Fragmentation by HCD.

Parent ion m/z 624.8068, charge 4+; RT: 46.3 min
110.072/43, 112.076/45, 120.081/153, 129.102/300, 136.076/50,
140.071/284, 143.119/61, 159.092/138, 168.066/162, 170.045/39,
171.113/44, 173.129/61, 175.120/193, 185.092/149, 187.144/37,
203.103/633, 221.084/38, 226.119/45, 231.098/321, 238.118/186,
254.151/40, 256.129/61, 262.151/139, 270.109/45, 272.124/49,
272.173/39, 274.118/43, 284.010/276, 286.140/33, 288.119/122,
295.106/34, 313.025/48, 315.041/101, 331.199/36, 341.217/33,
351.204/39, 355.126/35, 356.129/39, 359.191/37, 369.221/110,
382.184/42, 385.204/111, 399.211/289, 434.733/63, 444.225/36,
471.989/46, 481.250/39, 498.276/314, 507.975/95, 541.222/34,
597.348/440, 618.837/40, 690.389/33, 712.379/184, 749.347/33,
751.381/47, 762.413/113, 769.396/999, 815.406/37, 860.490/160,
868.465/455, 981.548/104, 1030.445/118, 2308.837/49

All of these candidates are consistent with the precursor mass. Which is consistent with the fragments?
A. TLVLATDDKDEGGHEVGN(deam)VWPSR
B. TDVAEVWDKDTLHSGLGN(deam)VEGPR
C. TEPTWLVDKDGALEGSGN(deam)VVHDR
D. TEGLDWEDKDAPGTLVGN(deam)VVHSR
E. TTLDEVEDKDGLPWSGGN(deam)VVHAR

TEGLDWEDKDAPGTLVGN(deam)VVHSR, choice D. In terms of matched b and y ions, the counts are 2 for A, 2 for B, 2 for C, 14 for D and 2 for E.

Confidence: very high, 99%
Fragment assignments:
110.072	H immonium
143.119	internal GL-CO
159.092	W immonium
171.113	internal GL
175.120	y1+
203.103	a2+
226.119	internal APG
231.098	b2+
238.118	internal PGT-H2O
256.129	internal PGT
262.151	y2+
270.109	b3-H2O+
272.124	internal VGN(deam)
286.140	internal GLD
288.119	b3+
382.184	y3-NH3+
385.204	y7++
399.211	y3+
434.733	y8++
481.250	y4-NH3+
498.276	y4+
597.348	y5+
618.837	y12++
712.379	y6+
751.381	y7-H2O+
769.396	y7+
868.465	y8+
981.548	y9+